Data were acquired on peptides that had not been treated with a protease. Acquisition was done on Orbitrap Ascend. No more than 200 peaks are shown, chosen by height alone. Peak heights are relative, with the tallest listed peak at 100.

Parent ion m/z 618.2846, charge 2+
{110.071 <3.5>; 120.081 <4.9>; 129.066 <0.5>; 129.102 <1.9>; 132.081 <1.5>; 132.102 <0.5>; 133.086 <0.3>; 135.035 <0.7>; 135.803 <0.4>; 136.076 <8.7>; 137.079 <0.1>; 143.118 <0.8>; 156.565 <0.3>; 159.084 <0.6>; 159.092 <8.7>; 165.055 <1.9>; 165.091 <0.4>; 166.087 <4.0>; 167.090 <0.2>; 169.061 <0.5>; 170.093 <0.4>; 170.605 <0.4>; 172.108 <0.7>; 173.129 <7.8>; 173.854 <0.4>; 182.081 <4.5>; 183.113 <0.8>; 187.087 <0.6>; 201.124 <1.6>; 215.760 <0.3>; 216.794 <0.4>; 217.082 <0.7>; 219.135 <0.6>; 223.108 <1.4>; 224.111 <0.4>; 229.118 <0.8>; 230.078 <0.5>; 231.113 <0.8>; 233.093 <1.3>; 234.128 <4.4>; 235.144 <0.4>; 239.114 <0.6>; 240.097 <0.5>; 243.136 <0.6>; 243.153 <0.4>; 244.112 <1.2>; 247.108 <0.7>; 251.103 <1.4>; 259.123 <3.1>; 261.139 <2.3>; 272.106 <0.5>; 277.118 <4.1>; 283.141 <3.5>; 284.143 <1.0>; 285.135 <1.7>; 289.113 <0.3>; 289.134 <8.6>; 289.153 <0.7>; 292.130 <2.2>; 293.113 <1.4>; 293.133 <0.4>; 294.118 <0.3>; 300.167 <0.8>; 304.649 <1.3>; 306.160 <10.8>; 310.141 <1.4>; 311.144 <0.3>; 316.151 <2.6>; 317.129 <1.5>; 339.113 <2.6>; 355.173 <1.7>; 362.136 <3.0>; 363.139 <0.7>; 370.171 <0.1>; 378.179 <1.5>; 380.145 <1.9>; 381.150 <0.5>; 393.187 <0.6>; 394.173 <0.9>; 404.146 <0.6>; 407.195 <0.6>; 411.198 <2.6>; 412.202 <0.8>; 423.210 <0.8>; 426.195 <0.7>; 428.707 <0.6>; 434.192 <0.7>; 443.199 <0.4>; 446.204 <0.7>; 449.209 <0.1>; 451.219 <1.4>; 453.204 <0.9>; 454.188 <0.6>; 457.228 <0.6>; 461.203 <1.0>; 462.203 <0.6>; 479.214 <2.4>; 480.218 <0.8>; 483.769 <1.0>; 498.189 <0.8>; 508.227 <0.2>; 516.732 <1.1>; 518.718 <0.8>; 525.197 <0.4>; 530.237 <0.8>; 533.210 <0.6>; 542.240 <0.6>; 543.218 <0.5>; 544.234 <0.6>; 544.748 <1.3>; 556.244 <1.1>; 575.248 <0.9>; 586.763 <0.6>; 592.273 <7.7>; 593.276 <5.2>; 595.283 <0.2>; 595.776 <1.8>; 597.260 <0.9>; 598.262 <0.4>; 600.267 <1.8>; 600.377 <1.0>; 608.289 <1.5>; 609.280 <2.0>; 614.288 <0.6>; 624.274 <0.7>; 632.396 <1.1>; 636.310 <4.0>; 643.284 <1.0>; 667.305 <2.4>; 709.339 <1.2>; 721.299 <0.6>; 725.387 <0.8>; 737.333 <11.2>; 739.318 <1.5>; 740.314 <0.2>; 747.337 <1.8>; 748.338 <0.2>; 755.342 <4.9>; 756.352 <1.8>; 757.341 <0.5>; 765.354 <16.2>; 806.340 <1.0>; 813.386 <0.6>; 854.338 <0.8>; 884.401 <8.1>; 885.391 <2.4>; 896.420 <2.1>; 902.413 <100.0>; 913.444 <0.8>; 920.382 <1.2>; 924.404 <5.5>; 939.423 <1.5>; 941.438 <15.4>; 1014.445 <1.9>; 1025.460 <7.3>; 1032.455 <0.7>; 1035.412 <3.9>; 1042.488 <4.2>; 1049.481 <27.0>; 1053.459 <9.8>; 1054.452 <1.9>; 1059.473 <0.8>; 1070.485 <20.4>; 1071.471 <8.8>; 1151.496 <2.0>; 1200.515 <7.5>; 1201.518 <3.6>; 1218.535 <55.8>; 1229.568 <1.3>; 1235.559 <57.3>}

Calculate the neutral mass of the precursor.
1234.555 Da, which is the difference m/z − 1.00728 multiplied by 2.

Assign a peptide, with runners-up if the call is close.
WFHERGQEF
Reliability: 0.99

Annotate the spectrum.
immonium H (110.071), immonium F (120.081), immonium W (159.092), y1 (166.087), y1 13C (167.090), y2-H2O (277.118), int. FH (285.135), a2 (306.160), b5-NH3++ (370.171), b6++ (407.195), int. HER (423.210), y7-NH3++ (443.199), b3-H2O (453.204), y4-H2O (462.203), y8-NH3++ (516.732), precursor-H2O++ (609.280), y5 (636.310), y6-H2O (747.337), y6-H2O 13C (748.338), y6 (765.354), b6 (813.386), y7-H2O (884.401), y7-NH3 (885.391), y7 (902.413), a7 (913.444), b7-NH3 (924.404), b7 (941.438), y8-NH3 (1032.455), a8 (1042.488), y8 (1049.481), b8-NH3 (1053.459), b8 (1070.485), precursor (1235.559)
Likely also present: SLDNSYKMDY (2+), giving y1 (182.081), b2 (201.124), b3 (316.151), y4 (556.244), y6 (806.340), y7 (920.382), b8 (939.423), y8 (1035.412), b9 (1054.452)